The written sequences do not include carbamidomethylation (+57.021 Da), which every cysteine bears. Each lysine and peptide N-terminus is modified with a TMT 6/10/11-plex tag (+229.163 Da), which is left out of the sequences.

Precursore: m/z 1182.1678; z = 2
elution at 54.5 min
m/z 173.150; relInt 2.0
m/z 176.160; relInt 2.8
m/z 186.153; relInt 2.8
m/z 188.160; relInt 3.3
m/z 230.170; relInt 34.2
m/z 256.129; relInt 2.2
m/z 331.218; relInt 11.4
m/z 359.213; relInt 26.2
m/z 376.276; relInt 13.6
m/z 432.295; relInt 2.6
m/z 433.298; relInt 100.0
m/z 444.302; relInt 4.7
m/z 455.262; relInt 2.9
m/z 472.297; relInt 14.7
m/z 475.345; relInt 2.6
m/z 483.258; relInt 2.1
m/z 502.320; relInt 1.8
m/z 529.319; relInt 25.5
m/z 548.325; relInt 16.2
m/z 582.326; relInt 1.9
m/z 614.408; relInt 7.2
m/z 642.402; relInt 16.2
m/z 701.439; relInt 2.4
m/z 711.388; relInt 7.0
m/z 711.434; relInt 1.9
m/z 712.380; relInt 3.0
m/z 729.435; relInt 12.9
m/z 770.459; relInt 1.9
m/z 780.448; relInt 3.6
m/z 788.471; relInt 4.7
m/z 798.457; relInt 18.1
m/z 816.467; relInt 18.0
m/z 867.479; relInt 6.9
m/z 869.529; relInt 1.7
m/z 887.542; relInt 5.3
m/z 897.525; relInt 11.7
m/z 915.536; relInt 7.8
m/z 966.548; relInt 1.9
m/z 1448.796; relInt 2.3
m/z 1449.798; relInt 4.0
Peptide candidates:
1. ELGLSSVPASGGLVGVYN[Deamidated]GK - very high
PTMs: deamidation on N18; Elemental formula: C100[13C]8H177N23[15N]2O33; Error: +2.6 ppm; Matched intensity: 92%; Bond coverage: 13 of 19; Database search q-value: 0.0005; From protein: Prenylcysteine oxidase 1 (Pcyox1, Q9CQF9); Residues: 105-124; Organism: Mus musculus; Measured neutral mass: 2362.321 Da
Fragment matches: 376.276 (y1), 433.298 (y2), 548.325 (y3), 711.388 (y4), 867.479 (y6), 966.548 (y7), 1448.796 (y13), 359.213 (b1), 472.297 (b2), 529.319 (b3), 642.402 (b4), 729.435 (b5), 816.467 (b6), 915.536 (b7), 798.457 (b6-H2O), 897.525 (b7-H2O), 331.218 (a1), 444.302 (a2), 614.408 (a4), 701.439 (a5), 788.471 (a6), 887.542 (a7), 256.129 (int. PAS), 483.258 (int. PASGGL), 230.170 (whole tag), 1449.798 (y13 13C)

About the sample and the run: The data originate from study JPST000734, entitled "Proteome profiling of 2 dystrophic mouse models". Source species: Mus musculus. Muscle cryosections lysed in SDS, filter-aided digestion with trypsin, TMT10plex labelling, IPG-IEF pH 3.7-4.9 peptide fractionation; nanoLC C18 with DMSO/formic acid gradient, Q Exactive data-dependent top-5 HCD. Recorded for this sample: strain: C57BL/6 background; material: tibialis anterior muscle; health: mixed: healthy and Duchenne muscular dystrophy models; time: 80 weeks of age; multiplexed genotypes: wild type, mdx, mdx52 (3 mice each); fraction: IEF fraction 22. enzyme=trypsin. Spectra were recorded on Q Exactive using HCD fragmentation.